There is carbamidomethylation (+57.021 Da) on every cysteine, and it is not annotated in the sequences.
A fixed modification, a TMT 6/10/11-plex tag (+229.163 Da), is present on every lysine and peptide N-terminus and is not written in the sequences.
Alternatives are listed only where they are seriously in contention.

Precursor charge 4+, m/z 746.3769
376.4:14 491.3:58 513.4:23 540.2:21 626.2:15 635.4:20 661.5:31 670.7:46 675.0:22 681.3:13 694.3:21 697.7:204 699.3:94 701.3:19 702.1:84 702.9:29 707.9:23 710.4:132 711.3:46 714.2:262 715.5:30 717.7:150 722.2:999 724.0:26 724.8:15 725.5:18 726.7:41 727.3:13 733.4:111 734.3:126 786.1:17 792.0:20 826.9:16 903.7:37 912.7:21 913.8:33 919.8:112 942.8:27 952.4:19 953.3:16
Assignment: QEATPRS(+79.97)PCT(+79.97)PKEQQLHK
Confidence in the match: likely
Runners-up: QEAT(+79.97)PRSPCT(+79.97)PKEQQLHK, unlikely
From protein: Microtubule-associated protein 1A (Map1a, Q9QYR6)
Taxon: Mus musculus
Observed mass: 2981.478 Da
Annotation (first sequence): y2 513.4 | y8++ 733.4 | y11+++ 635.4 | b6 912.7 | b7-H3PO4++ 491.3 | b10-H3PO4++ 710.4 | prec-H3PO4++++ 722.2

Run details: The specimen is from Mus musculus. Sample details: material: striatum; treatment: L-DOPA; extract: phosphopeptide enrichment (Fe-NTA). The sample was digested using trypsin. The mass spectrometer used was Orbitrap Fusion, with CID as the fragmentation method. Fragment m/z values are accurate only to about 0.5.